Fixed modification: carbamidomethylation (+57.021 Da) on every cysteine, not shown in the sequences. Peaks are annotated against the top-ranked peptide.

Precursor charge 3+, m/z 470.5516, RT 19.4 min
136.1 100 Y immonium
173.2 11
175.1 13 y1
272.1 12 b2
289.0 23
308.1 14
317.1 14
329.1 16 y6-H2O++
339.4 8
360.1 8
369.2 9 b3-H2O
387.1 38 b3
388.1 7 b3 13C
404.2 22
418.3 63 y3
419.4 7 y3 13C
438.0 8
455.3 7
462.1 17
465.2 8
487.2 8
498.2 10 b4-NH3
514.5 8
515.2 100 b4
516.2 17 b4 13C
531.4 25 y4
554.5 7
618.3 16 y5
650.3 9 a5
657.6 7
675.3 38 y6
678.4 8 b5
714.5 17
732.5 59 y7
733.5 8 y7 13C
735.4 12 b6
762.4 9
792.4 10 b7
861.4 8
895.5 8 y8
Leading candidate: RDDQYGGSLENR
Match probability: 0.99
Formula: C56H88N20O23
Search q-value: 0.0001
Precursor neutral mass: 1408.633 Da

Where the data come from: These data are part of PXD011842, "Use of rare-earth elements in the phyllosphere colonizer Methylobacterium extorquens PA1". The specimen is from Methylorubrum extorquens PA1. Recorded for this sample: strain: PA1; material: bacterial cells; setting: in planta (Arabidopsis thaliana phyllosphere). Protease used: trypsin. Acquisition: HCD on Orbitrap Fusion. Fragments were measured at unit resolution, so match them within 0.5 m/z.